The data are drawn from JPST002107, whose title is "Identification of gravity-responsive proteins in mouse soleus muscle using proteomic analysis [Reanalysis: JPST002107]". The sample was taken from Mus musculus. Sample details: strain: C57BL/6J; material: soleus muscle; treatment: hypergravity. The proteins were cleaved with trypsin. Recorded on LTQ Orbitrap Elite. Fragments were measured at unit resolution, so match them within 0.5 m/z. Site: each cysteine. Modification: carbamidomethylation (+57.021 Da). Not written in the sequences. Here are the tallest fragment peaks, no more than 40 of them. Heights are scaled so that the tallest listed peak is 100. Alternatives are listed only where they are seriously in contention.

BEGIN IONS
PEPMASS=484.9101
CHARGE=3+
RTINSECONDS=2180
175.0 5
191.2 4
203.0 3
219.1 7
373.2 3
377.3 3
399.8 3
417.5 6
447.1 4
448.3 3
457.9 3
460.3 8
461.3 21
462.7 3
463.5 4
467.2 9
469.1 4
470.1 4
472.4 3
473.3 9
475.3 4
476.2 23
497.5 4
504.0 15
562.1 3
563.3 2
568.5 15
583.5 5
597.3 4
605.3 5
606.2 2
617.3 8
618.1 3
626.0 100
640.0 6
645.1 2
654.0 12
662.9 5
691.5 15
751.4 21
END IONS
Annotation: 460.3 y4 | 504.0 y8²⁺ | 568.5 y9²⁺ +E | 626.0 y10²⁺ +D | 691.5 y11²⁺ +M | 461.3 y11³⁺ | 203.0 b2 +AM | 447.1 b4 +DE | 497.5 b8²⁺ | 597.3 b10²⁺ +EA | 654.0 b11²⁺ +I | 175.0 a2
Suggested sequence: AMDEKRFDEAIK [0.99]
Molecular formula: C62H101N17O21S; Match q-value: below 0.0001; Protein: ATP-dependent 6-phosphofructokinase, muscle type (Pfkm, P47857); Residues: 361-372; Precursor neutral mass: 1451.708 Da